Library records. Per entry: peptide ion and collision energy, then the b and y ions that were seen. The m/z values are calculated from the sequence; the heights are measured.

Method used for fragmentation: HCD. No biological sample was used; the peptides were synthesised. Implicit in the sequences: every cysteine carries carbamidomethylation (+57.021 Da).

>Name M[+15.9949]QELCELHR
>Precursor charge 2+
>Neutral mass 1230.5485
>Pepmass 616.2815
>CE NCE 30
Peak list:
175.119,33 y1;
276.101,44 b2;
312.178,31 y2;
405.144,42 b3;
414.213,3 y6 2+;
425.262,21 y3;
518.228,12 b4;
542.764,3 y8 2+;
554.305,23 y4;
714.335,75 y5;
827.419,80 y6;
956.462,100 y7;
1057.444,5 b8;
1084.520,15 y8

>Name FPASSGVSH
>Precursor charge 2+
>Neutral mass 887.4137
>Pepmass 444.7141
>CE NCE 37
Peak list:
156.077,100 y1;
243.109,89 y2;
245.128,17 b2;
316.166,4 b3;
342.177,6 y3;
371.180,21 y8 2+;
399.199,14 y4;
486.231,17 y5;
573.263,46 y6;
644.300,50 y7;
741.353,7 y8

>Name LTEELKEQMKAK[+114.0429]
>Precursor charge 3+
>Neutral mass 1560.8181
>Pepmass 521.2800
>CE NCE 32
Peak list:
131.081,5 y1 2+;
215.139,62 b2;
261.156,43 y1;
332.193,23 y2;
460.288,14 y3;
473.224,10 b4;
488.766,20 y7 2+;
545.308,25 y8 2+;
586.308,10 b5;
591.328,24 y4;
609.829,25 y9 2+;
674.350,84 y10 2+;
719.387,9 y5;
724.874,100 y11 2+;
848.429,42 y6;
976.524,21 y7;
1089.609,11 y8

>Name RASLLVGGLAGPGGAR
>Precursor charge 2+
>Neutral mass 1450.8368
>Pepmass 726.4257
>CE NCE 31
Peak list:
175.119,100 y1;
315.178,11 b3;
428.262,12 b4;
514.273,20 y6;
541.346,16 b5;
585.310,26 y7;
640.414,20 b6;
697.436,9 b7;
754.457,18 b8;
755.416,26 y9;
812.437,63 y10;
867.541,25 b9;
911.506,49 y11;
938.578,36 b10;
995.600,33 b11;
1024.590,23 y12;
1206.695,15 b14;
1224.706,28 y14;
1277.732,24 b15;
1295.743,38 y15

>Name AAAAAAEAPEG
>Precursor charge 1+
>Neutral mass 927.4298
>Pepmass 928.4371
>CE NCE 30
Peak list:
143.081,7 b2;
214.119,21 b3;
285.156,51 b4;
302.135,58 y3;
356.193,70 b5;
373.172,21 y4;
427.230,46 b6;
556.273,100 b7;
627.310,25 b8;
724.362,1 b9

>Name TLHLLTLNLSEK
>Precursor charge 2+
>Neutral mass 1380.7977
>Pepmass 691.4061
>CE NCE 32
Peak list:
147.113,9 y1;
215.139,4 b2;
276.155,6 y2;
352.198,70 b3;
363.187,14 y3;
465.282,23 b4;
476.271,6 y4;
578.366,10 b5;
584.340,100 y10 2+;
590.314,11 y5;
640.882,5 y11 2+;
679.414,4 b6;
703.398,9 y6;
792.498,2 b7;
804.446,31 y7;
906.541,5 b8;
917.530,62 y8;
1019.625,3 b9;
1030.614,45 y9;
1167.673,10 y10

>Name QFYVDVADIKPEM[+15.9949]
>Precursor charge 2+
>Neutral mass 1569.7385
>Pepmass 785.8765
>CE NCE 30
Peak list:
166.053,6 y1;
276.134,42 b2;
295.096,5 y2;
392.149,100 y3;
439.198,50 b3;
520.244,48 y4;
538.266,6 b4;
633.328,31 y5;
653.293,8 b5;
748.355,22 y6;
819.392,48 y7;
918.460,18 y8;
1033.487,56 y9;
1132.555,22 y10;
1295.619,14 y11

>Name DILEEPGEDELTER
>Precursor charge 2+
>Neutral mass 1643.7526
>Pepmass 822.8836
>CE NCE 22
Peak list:
175.119,2 y1;
229.118,20 b2;
304.162,2 y2;
342.202,21 b3;
405.209,4 y3;
471.245,25 b4;
518.293,2 y4;
523.243,12 y9 2+;
587.765,6 y10 2+;
600.288,33 b5;
647.336,2 y5;
652.286,4 y11 2+;
697.340,1 b6;
708.828,20 y12 2+;
762.363,5 y6;
883.404,1 b8;
891.405,1 y7;
948.427,4 y8;
1045.480,100 y9;
1174.522,22 y10;
1240.558,1 b11;
1303.565,13 y11;
1416.649,3 y12

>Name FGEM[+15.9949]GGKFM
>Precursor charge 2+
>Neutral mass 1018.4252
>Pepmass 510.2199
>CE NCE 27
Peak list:
150.058,64 y1;
205.097,56 b2;
270.136,1 y5 2+;
297.127,56 y2;
334.140,46 b3;
343.654,17 y6 2+;
362.160,5 b7 2+;
408.175,21 y7 2+;
425.222,11 y3;
435.694,28 b8 2+;
436.686,18 y8 2+;
481.175,28 b4;
482.243,15 y4;
538.197,4 b5;
539.265,81 y5;
595.218,11 b6;
686.300,65 y6;
723.313,57 b7;
815.343,26 y7;
870.381,37 b8;
872.364,100 y8

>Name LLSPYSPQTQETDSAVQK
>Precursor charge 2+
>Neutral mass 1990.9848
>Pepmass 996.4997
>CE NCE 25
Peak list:
147.113,2 y1;
227.175,6 b2;
275.171,6 y2;
314.207,6 b3;
374.240,4 y3;
445.277,3 y4;
532.309,6 y5;
574.324,5 b5;
647.336,2 y6;
661.356,15 b6;
666.326,12 y12 2+;
709.842,8 y13 2+;
748.384,5 y7;
839.900,100 y15 2+;
877.426,6 y8;
883.416,63 y16 2+;
886.467,2 b8;
939.958,2 y17 2+;
987.515,11 b9;
1005.485,4 y9;
1106.532,6 y10;
1115.573,1 b10;
1234.591,1 y11;
1244.616,1 b11;
1331.644,44 y12;
1418.676,14 y13;
1581.739,2 y14;
1678.792,4 y15;
1765.824,2 y16